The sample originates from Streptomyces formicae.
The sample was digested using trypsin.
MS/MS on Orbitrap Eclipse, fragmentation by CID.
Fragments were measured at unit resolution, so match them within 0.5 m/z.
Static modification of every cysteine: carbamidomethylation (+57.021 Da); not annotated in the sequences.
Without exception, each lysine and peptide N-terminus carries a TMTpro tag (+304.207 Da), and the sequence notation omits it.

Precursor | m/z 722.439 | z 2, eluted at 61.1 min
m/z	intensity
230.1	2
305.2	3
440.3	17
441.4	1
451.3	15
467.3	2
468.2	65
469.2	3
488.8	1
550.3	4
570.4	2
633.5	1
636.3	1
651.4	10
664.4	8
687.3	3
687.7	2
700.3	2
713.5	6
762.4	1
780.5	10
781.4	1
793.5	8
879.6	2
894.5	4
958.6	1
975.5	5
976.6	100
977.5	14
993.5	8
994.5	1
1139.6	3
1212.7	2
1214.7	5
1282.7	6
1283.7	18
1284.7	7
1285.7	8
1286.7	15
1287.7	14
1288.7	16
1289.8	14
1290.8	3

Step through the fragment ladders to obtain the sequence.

Precursor record: m/z 722.439 | charge 2+ | neutral mass 1442.863 Da.

With water plus a proton (19.018) as the starting point, the y ladder from the C-terminus reads:
y1 451.3: +432.3 = K(+304.21)
y2 550.3: +99.0 = V
y3 651.4: +101.1 = T
y4 780.5: +129.1 = E
y6 976.6: +196.1 = perhaps P + V (order unknown)
The last y ion falls 467.3 short of MH+, which corresponds to Y with the terminal +304.21

b ladder as read from the N-terminus, with a proton (1.007) as the base:
b1 468.2: +467.2 = Y with the terminal +304.21
b3 664.4: +196.2 = perhaps P + V (order unknown)
b4 793.5: +129.1 = E
b5 894.5: +101.0 = T
b6 993.5: +99.0 = V
Step from the final b ion to the whole peptide (MH+ - H2O): 432.4 = K(+304.21)

Reading, N- to C-terminus: Y(196.2 Da)ETVK (unresolved stretches are given as masses).

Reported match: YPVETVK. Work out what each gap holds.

196.2: PV, 196.121 by calculation
Its calculated mass is 1442.863 Da, and the precursor gives 1442.863.

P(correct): 99%
Fragment annotation:
  976.6 y6
  468.2 b1
  440.3 a1
  451.3 y1
  977.5 y6 iso1
  780.5 y4
  651.4 y3
  993.5 b6
  664.4 b3
  793.5 b4
  713.5 precursor-H2O²⁺
  975.5 b6-H2O
  550.3 y2
  894.5 b5
  469.2 b1 iso1
  958.6 y6-H2O
  781.4 y4 iso1
  633.5 y3-H2O
  994.5 b6 iso1